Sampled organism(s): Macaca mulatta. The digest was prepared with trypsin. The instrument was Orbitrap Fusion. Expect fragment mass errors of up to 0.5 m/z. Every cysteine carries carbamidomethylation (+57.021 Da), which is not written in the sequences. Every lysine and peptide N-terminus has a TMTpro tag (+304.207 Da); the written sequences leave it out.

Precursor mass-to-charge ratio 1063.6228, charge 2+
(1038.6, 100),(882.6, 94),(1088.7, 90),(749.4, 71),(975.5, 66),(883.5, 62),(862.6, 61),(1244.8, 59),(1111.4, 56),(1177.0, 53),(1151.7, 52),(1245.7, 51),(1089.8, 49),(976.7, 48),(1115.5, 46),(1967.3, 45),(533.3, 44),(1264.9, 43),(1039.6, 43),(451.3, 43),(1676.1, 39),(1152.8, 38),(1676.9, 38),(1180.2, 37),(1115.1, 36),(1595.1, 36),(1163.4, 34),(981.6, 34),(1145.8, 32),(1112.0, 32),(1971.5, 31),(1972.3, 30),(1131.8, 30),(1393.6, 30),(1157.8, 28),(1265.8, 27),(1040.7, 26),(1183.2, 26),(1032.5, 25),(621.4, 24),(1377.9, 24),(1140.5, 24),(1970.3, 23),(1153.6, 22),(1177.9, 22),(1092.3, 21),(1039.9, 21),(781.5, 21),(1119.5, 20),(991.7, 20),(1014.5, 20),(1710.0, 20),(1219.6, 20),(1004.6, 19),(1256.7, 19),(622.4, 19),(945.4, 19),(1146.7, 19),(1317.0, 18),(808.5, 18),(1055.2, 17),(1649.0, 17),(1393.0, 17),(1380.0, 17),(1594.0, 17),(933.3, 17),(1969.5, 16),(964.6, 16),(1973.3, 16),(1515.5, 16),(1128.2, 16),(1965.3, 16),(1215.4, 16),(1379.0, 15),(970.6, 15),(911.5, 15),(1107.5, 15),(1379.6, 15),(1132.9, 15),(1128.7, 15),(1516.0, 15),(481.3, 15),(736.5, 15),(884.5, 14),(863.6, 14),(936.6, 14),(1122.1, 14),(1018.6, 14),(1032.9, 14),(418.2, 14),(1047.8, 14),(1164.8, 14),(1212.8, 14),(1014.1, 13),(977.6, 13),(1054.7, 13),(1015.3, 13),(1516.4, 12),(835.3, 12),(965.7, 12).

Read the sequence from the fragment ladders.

A precursor at m/z 1063.6228 with charge 2+ means a neutral mass of 2125.231 Da.

Starting from water plus a proton (19.018), the y series reads from the C-terminus:
y1 451.3: +432.3 = K(+304.21)
y3 621.4: +170.1 = a gap, perhaps A + V, or G + L/I
y4 781.5: +160.1 = C(+57.02)
y5 882.6: +101.1 = T
y6 981.6: +99.0 = V
y7 1038.6: +57.0 = G
y8 1151.7: +113.1 = L/I
y9 1264.9: +113.2 = L/I
y10 1377.9: +113.0 = L/I
y12 1594.0: +216.1 = a gap, perhaps D + T, or E + S
Gap between the last y ion and the whole peptide (MH+): 532.2 = a gap, perhaps D + L/I, or E + V, or M + P, or N + N, after taking off the terminal +304.21

b series (read from the N-terminus; start 1.007, a proton):
b1 418.2: +417.2 = L/I with the terminal +304.21
b2 533.3: +115.1 = D
b4 749.4: +216.1 = a gap, perhaps D + T, or E + S
b5 862.6: +113.2 = L/I
b6 975.5: +112.9 = L/I
b7 1088.7: +113.2 = L/I
b8 1145.8: +57.1 = G
b9 1244.8: +99.0 = V
b? 1676.1: +431.3 = a gap that this step does not resolve
From the last b ion up to MH+ less water: 432.1 = K(+304.21)

So far the sequence reads LD[216.1]LLLGVTC[170.1]K, with masses in place of the unread parts. Any L could be I.

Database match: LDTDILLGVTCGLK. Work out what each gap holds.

TD accounts for the 216.1 gap (calc. 216.075).
GL accounts for the 170.1 gap (calc. 170.106).
The whole peptide comes to 2125.231 Da, against 2125.231 measured.

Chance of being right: 99%
Labelled peaks: y7 (1038.6), y5 (882.6), b7 (1088.7), b4 (749.4), b6 (975.5), y5 M+1 (883.5), b5 (862.6), b9 (1244.8), y8 (1151.7), b9 M+1 (1245.7), b7 M+1 (1089.8), b6 M+1 (976.7), b2 (533.3), y9 (1264.9), y7 M+1 (1039.6), y1 (451.3), b13 (1676.1), y8 M+1 (1152.8), b13 M+1 (1676.9), y6 (981.6), b8 (1145.8), y9 M+1 (1265.8), y3 (621.4), y10 (1377.9), y4 (781.5), b8 M+1 (1146.7), y12 (1594.0), y6-NH3 (964.6), y10 M+1 (1379.0), b5 M+1 (863.6), b1 (418.2), parent-H2O²⁺ (1054.7), y6-NH3 M+1 (965.7)